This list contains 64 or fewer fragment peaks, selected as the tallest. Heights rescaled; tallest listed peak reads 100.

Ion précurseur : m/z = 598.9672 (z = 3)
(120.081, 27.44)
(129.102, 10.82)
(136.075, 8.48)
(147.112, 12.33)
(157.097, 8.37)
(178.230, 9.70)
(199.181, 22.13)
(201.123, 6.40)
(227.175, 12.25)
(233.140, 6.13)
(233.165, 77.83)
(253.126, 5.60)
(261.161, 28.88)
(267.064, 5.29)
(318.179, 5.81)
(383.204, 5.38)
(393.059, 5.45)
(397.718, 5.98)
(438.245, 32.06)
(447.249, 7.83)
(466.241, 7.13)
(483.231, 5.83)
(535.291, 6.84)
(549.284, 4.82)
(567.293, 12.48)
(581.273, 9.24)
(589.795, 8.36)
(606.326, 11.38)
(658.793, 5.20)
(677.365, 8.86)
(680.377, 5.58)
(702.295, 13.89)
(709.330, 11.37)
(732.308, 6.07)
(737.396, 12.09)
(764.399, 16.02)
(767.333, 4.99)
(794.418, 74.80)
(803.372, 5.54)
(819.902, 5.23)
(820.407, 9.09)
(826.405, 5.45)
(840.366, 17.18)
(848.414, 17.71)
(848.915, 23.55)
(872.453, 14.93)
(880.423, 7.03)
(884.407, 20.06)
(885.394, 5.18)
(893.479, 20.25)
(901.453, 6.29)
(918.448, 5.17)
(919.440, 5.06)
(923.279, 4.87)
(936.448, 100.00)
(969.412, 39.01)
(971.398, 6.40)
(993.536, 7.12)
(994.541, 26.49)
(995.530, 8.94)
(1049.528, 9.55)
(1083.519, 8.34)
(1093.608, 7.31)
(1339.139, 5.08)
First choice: VGGEETEVTVGGLEPGHK
Confidence: 99%
Mods: none; Chemical formula: C76H123N21O29; Calculated monoisotopic mass: 1793.8796 Da; Share of listed intensity explained: 36%; Cleavages seen: 11 of 17; Measured neutral mass: 1793.880 Da; Order not fixed by the main ion series: G3-E7, P15-H17
Peak labels: 129.102 a2, 147.112 y1, 157.097 b2, 397.718 y8^2, 438.245 y4, 447.249 y9^2, 549.284 y5-H2O, 567.293 y5, 680.377 y6, 702.295 b7, 737.396 y7, 794.418 y8, 819.902 y16^2, 820.407 y16^2 M+1, 848.414 y17^2, 848.915 y17^2 M+1, 884.407 b9-H2O, 893.479 y9, 994.541 y10, 1093.608 y11

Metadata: For digestion, trypsin was used. Measured on Orbitrap Fusion Lumos (HCD).